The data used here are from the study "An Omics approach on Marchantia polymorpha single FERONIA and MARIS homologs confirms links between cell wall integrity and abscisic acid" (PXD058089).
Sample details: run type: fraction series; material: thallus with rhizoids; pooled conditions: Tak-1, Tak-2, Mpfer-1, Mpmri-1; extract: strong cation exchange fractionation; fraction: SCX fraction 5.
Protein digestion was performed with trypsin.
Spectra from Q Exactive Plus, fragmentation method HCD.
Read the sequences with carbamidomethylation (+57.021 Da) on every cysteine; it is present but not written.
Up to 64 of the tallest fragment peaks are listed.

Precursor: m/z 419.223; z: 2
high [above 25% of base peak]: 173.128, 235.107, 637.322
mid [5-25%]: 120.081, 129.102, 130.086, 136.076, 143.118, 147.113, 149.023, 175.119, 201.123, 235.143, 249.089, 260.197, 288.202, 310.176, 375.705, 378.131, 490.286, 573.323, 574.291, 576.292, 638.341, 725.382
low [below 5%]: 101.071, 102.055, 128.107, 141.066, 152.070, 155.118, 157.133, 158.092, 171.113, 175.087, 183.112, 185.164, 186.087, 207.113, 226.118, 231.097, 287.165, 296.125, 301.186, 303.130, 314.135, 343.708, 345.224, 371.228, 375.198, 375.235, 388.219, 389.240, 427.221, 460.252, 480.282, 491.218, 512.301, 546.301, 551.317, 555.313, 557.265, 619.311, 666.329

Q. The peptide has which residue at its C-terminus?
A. K = lysine.

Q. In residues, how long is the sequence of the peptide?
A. 7 residues long.

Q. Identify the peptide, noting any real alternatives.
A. SLM[+15.9949]TELK 0.99

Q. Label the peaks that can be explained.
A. Imm-E at 102.06; y1-H2O at 129.10; y1-NH3 at 130.09; y1 at 147.11; a2 at 173.13; b2-H2O at 183.11; b2 at 201.12; internal TE at 231.10; internal M[+15.9949]T at 249.09; y2 at 260.20; y6-CH4SO++ at 343.71; y3-H2O at 371.23; y6++ at 375.71; internal M[+15.9949]TE at 378.13; y3 at 389.24; y4 at 490.29; internal LM[+15.9949]TE at 491.22; y5-CH4SO at 573.32; y5-H2O at 619.31; y5 at 637.32

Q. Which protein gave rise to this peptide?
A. Dienelactone hydrolase domain-containing protein (AXG93_59s1190, A0A176W2I1), residues 123 to 129.

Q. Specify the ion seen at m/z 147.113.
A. The ion at m/z 147.113 is y1, corresponding to the last residue (K), charge 1+.

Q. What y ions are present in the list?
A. y1, y2, y3, y4, y5 and y6.